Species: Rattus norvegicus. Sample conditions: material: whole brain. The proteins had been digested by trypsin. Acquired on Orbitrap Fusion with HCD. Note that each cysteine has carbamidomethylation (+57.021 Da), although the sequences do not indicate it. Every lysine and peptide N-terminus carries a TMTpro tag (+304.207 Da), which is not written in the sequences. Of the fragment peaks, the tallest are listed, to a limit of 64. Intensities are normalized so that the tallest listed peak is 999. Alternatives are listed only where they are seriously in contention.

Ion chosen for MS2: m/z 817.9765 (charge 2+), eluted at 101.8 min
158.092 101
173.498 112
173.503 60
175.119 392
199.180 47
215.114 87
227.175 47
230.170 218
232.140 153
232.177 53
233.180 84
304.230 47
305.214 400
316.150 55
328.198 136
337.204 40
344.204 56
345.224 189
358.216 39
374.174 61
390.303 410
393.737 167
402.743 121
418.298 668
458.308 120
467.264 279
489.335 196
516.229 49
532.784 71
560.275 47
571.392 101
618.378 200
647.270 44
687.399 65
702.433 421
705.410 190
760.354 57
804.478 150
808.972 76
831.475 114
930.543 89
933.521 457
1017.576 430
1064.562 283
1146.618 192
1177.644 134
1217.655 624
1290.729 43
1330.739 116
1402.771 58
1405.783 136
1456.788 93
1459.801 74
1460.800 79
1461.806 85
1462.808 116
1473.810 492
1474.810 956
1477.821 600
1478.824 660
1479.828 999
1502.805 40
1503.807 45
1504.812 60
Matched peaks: y1 +R at 175.119; y2 +G at 232.140; y3 +L at 345.224; y4 +I at 458.308; y5 +L at 571.392; y6 +M at 702.433; y7 +E at 831.475; y8 +V at 930.543; y9 +S at 1017.576; y10 +E at 1146.618; y11 +A at 1217.655; b1 +I at 418.298; b2 +A at 489.335; b3 +E at 618.378; b4 +S at 705.410; b5 +V at 804.478; b6 +E at 933.521; b7 +M at 1064.562; b8 +L at 1177.644; b9 +I at 1290.729; y1-NH3 at 158.092; y2-NH3 at 215.114; y3-NH3 at 328.198; b4-H2O at 687.399; a1 at 390.303; precursor-H2O 2+ at 808.972; int(LI-CO) at 199.180; int(LI) at 227.175; int(ESV) at 316.150; int(MLI) at 358.216; int(EML) at 374.174; intact tag at 305.214
Suggested sequence: IAESVEMLILGR (confidence 99%)
Intensity explained: 52%
Cleavages seen: 11 of 11
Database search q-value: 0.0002
From protein: Solute carrier family 2, facilitated glucose transporter member 3 (Slc2a3, Q07647)
Location: 113-124